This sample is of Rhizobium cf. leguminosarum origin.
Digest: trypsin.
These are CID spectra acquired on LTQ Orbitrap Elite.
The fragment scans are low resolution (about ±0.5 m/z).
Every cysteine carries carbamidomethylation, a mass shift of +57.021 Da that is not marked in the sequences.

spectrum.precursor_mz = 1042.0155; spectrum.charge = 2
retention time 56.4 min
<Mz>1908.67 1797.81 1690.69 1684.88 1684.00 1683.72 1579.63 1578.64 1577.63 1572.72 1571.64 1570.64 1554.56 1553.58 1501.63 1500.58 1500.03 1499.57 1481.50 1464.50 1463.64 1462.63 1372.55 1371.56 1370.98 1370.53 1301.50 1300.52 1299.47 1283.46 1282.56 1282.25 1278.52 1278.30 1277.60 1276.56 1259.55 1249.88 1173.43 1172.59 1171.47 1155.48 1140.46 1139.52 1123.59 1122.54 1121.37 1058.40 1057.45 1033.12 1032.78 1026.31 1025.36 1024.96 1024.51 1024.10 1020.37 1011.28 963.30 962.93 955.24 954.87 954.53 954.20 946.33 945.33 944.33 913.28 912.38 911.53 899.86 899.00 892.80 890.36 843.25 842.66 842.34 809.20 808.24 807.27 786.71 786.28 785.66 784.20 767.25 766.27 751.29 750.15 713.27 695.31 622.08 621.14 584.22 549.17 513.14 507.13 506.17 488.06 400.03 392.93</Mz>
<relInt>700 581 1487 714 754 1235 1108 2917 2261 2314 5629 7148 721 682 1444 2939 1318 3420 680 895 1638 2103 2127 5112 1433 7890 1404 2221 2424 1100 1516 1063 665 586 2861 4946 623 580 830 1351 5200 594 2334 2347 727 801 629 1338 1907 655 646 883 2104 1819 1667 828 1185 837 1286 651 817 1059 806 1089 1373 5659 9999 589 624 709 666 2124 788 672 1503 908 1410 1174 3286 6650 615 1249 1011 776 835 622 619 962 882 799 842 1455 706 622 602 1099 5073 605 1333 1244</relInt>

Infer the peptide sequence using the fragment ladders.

Precursor m/z 1042.0155 at 2+ works out to 2082.016 Da neutral mass.

y ions: C-terminus first, starting mass water plus a proton (19.018):
y? 506.17: +487.15 = unidentified residues
y? 621.14: +114.97 = D
y? 750.15: +129.01 = E
y? 807.27: +57.12 = G
y? 944.33: +137.06 = H
y? 1057.45: +113.12 = L/I
y? 1171.47: +114.02 = N
y? 1299.47: +128.00 = K/Q
y? 1370.53: +71.06 = A
y? 1499.57: +129.04 = E
y? 1570.64: +71.07 = A
y? 1683.72: +113.08 = L/I
MH+ exceeds the last y ion by 399.30, corresponding to unidentified residues

b-ion series, N-terminus onward, starting at 1.007 (a proton):
b? 400.03: +399.02 = unidentified residues
b? 513.14: +113.11 = L/I
b? 584.22: +71.08 = A
b? 713.27: +129.05 = E
b? 784.20: +70.93 = A
b? 912.38: +128.18 = K/Q
b? 1139.52: +227.14 = possibly A + R, or K/Q + V, or L/I + N
b? 1276.56: +137.04 = H
b? 1462.63: +186.07 = possibly W, or A + D, or E + G, or S + V
b? 1577.63: +115.00 = D
b? 1690.69: +113.06 = L/I
b? 1908.67: +217.98 = possibly A + F, or A + M(+15.99), or M + S
Gap between the last b ion and the whole peptide (MH+, less water): 156.34 = R

What the steps support is [399.02 Da]LAEA(K/Q)NLHGEDL[217.98 Da]R; they leave the rest open. Mass does not tell L from I, so L stands for either.

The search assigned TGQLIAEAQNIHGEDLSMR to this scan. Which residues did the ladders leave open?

TGQL accounts for the 399.02 gap (calc. 399.212).
SM accounts for the 217.98 gap (calc. 218.073).
The peptide's calculated mass is 2082.016 Da.

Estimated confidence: 0.99
Peaks accounted for:
* 400.03 = b4
* 506.17 = y4
* 507.13 = y4 iso1
* 513.14 = b5
* 584.22 = b6
* 621.14 = y5
* 695.31 = b7-H2O
* 713.27 = b7
* 750.15 = y6
* 766.27 = b8-H2O
* 767.25 = b8-NH3
* 784.20 = b8
* 786.28 = y14++
* 807.27 = y7
* 808.24 = y7 iso1
* 842.34 = y15++
* 899.00 = y16++
* 912.38 = b9
* 944.33 = y8
* 945.33 = y8 iso1
* 962.93 = y17++
* 1033.12 = precursor-H2O++
* 1057.45 = y9
* 1058.40 = y9 iso1
* 1121.37 = b11-H2O
* 1122.54 = b11-NH3
* 1139.52 = b11
* 1171.47 = y10
* 1172.59 = y10 iso1
* 1259.55 = b12-NH3
* 1276.56 = b12
* 1277.60 = b12 iso1
* 1299.47 = y11
* 1300.52 = y11 iso1
* 1370.53 = y12
* 1462.63 = b14
* 1463.64 = b14 iso1
* 1481.50 = y13-H2O
* 1499.57 = y13
* 1553.58 = y14-NH3
* 1554.56 = y14-NH3 iso1
* 1570.64 = y14
* 1571.64 = y14 iso1
* 1577.63 = b15
* 1683.72 = y15
* 1690.69 = b16
* 1908.67 = b18